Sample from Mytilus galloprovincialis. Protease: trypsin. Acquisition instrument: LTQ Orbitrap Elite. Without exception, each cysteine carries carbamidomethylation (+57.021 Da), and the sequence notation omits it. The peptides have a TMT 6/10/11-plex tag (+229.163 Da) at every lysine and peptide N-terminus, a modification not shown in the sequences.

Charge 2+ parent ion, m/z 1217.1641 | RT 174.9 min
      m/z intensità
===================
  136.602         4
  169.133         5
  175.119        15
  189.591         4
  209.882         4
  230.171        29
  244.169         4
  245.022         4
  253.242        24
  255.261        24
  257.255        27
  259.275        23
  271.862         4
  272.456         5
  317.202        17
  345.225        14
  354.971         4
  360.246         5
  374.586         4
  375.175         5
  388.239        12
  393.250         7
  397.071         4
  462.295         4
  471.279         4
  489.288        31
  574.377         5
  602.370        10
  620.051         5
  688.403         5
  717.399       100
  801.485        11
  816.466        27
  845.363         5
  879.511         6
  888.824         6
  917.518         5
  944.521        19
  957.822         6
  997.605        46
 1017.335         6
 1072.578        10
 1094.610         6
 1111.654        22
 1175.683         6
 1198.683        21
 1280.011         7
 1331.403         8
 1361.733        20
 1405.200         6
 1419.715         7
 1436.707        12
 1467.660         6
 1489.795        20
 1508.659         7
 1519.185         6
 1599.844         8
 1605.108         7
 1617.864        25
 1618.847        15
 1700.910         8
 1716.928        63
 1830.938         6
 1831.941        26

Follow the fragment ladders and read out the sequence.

The precursor has m/z 1217.1641 and charge 2+, which gives a neutral mass of 2432.314 Da.

y ladder (C-terminus first), start = water + proton (19.018):
y1 175.119: +156.101 = R
y3 345.225: +170.106 = a gap that could be A + V, or G + L/I
y 688.403: +343.178 = a gap of unknown composition
y 801.485: +113.082 = L/I
y 997.605: +196.120 = a gap that could be P + V
y 1111.654: +114.049 = N
y 1198.683: +87.029 = S
y 1361.733: +163.050 = Y
y 1489.795: +128.062 = Q
y 1617.864: +128.069 = Q
y 1716.928: +99.064 = V
y 1831.941: +115.013 = D
Last y ion to MH+: 601.38 = a gap of unknown composition

With a proton (1.007) as the starting point, the b ladder from the N-terminus reads:
b1 317.202: +316.195 = S with the terminal +229.16
b2 388.239: +71.037 = A
b3 489.288: +101.049 = T
b4 602.370: +113.082 = L/I
b5 717.399: +115.029 = D
b6 816.466: +99.067 = V
b7 944.521: +128.055 = Q
b8 1072.578: +128.057 = Q
b 1436.707: +364.129 = a gap of unknown composition

Result: SATLDVQQYSN<gap 196.120>L<gap 343.178><gap 170.106>R, incomplete where a mass is shown. L stands for leucine or isoleucine, which have the same mass.

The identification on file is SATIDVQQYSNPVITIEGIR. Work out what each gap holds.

Gap 196.120 -> PV (196.121)
Gap 343.178 -> TIE (343.174)
Gap 170.106 -> GI (170.106)
The whole peptide comes to 2432.311 Da, against 2432.314 measured.

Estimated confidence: 0.99
Ion assignments: 175.119 (y_1), 230.171 (tag ion), 317.202 (b_1), 345.225 (y_3), 360.246 (a_2), 388.239 (b_2), 471.279 (b_3-18), 489.288 (b_3), 574.377 (a_4), 602.370 (b_4), 688.403 (y_6), 717.399 (b_5), 801.485 (y_7), 816.466 (b_6), 944.521 (b_7), 997.605 (y_9), 1072.578 (b_8), 1094.610 (y_10-17), 1111.654 (y_10), 1198.683 (y_11), 1361.733 (y_12), 1419.715 (b_11-17), 1436.707 (b_11), 1489.795 (y_13), 1599.844 (y_14-18), 1617.864 (y_14), 1716.928 (y_15), 1831.941 (y_16)